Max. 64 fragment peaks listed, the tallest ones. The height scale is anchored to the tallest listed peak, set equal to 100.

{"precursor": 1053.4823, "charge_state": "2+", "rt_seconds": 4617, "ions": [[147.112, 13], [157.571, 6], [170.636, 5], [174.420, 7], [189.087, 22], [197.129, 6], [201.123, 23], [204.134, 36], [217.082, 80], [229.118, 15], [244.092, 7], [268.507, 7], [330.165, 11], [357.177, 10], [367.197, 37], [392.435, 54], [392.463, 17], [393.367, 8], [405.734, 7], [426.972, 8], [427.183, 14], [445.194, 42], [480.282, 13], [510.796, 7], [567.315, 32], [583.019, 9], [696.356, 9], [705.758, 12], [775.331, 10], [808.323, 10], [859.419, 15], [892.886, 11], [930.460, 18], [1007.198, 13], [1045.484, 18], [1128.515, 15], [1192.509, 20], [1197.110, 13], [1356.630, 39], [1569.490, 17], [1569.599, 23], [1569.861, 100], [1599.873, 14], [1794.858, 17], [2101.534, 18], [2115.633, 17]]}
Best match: SEIDLQDIM(ox)DAYESIYGK - 99%
Modifications: oxidation on M9; Calculated mass: 2104.9511 Da; Error: -0.5 ppm; Explained intensity: 54%; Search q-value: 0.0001; Order not fixed by the main ion series: S1-E2, L5-I8
Fragment assignments: y1 = 147.112, a2 = 189.087, SI internal = 201.123, y2 = 204.134, b2 = 217.082, ID internal = 229.118, QD internal = 244.092, b3 = 330.165, DLQ internal = 357.177, y3 = 367.197, b4-18 = 427.183, b4 = 445.194, y4 = 480.282, y5 = 567.315, y6 = 696.356, y7 = 859.419, y8 = 930.460, y9 = 1045.484, y10-64 = 1128.515, y10 = 1192.509, y12-64 = 1356.630

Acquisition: The sample was sourced from Schistosoma mansoni. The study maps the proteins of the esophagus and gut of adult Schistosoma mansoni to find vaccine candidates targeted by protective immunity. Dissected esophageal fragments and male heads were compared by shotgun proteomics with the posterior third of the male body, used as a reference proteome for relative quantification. Conditions of this sample: material: esophageal fragment; time: adult, 45 days after mouse infection. Digestion of the proteins employed trypsin.